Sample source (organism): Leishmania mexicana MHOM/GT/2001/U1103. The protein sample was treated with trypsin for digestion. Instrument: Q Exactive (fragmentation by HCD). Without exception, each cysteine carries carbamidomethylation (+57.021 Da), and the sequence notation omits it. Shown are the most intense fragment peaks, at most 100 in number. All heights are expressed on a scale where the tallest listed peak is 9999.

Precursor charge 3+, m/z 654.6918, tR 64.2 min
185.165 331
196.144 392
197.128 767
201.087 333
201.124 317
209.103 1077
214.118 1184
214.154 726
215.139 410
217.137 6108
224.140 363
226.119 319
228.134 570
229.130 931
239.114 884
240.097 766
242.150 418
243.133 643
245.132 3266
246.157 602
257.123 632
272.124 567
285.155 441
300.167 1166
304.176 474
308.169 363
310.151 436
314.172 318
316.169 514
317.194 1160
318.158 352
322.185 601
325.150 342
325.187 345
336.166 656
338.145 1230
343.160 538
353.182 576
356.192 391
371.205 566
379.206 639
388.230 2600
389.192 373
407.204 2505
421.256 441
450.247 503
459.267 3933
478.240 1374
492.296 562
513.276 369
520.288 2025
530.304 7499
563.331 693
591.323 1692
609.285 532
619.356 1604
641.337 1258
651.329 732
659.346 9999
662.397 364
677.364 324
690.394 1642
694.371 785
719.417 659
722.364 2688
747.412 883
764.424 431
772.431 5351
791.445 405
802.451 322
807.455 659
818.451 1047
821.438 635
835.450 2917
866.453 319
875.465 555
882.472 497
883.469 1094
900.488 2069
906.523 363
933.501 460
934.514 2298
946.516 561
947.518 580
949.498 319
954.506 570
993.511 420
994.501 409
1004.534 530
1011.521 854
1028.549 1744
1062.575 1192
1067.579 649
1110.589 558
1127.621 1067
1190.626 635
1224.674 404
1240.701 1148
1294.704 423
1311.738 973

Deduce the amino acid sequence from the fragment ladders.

The precursor appears at m/z 654.6918 with charge 3+; its neutral mass is 1961.054 Da.

y-ion series, C-terminus onward, starting at 19.018 (water plus a proton):
y2 246.157: +227.139 = possibly A + R, or L/I + N, or Q + V
y3 317.194: +71.037 = A
y4 388.230: +71.036 = A
y5 459.267: +71.037 = A
y6 530.304: +71.037 = A
y7 659.346: +129.042 = E
y8 772.431: +113.085 = L/I
y9 900.488: +128.057 = Q
y10 1028.549: +128.061 = Q
y11 1127.621: +99.072 = V
y12 1240.701: +113.080 = L/I
y13 1311.738: +71.037 = A
From the final y ion to the full peptide (MH+): 650.32 = unidentified residues

b ions read from the N-terminal end; the starting point is a proton (1.007):
b2 245.132: +244.125 = possibly F + P, or L/I + M
b3 316.169: +71.037 = A
b 651.329: +335.160 = unidentified residues
b 722.364: +71.035 = A
b 835.450: +113.086 = L/I
b 934.514: +99.064 = V
b 1062.575: +128.061 = Q
b 1190.626: +128.051 = Q

Putting the steps together: (244.125 Da)A(335.160 Da)ALVQQLEAAAA(227.139 Da). This is not a full sequence. L stands for leucine or isoleucine, which have the same mass.

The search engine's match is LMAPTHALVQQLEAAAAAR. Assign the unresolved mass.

- LM: calculated 244.125, observed 244.125
- PTH: calculated 335.159, observed 335.160
- AR: calculated 227.138, observed 227.139
Its calculated mass is 1961.052 Da, and the precursor gives 1961.054.

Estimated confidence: almost certain
Ions assigned: 201.087 = internal EA; 209.103 = internal HA; 214.118 = internal AAA; 214.154 = internal QL-CO; 215.139 = internal LE-CO; 217.137 = a2; 228.134 = internal VQ; 229.130 = y2-NH3; 239.114 = internal TH; 242.150 = internal QL; 243.133 = internal LE; 245.132 = b2; 246.157 = y2; 257.123 = internal QQ; 272.124 = internal EAA; 285.155 = internal AAAA; 300.167 = y3-NH3; 310.151 = internal THA; 314.172 = internal LEA; 316.169 = b3; 317.194 = y3; 318.158 = internal PTH-H2O; 322.185 = internal HAL; 336.166 = internal PTH; 343.160 = internal EAAA; 356.192 = internal VQQ; 371.205 = y4-NH3; 388.230 = y4; 407.204 = internal APTH; 421.256 = internal HALV; 459.267 = y5; 513.276 = y6-NH3; 520.288 = internal PTHAL; 530.304 = y6; 619.356 = internal PTHALV; 641.337 = y7-H2O; 651.329 = b6; 659.346 = y7; 694.371 = a7; 722.364 = b7; 772.431 = y8; 807.455 = a8; 835.450 = b8; 882.472 = y9-H2O; 883.469 = y9-NH3; 900.488 = y9; 906.523 = a9; 934.514 = b9; 1011.521 = y10-NH3; 1028.549 = y10; 1062.575 = b10; 1110.589 = y11-NH3; 1127.621 = y11; 1190.626 = b11; 1240.701 = y12; 1294.704 = y13-NH3; 1311.738 = y13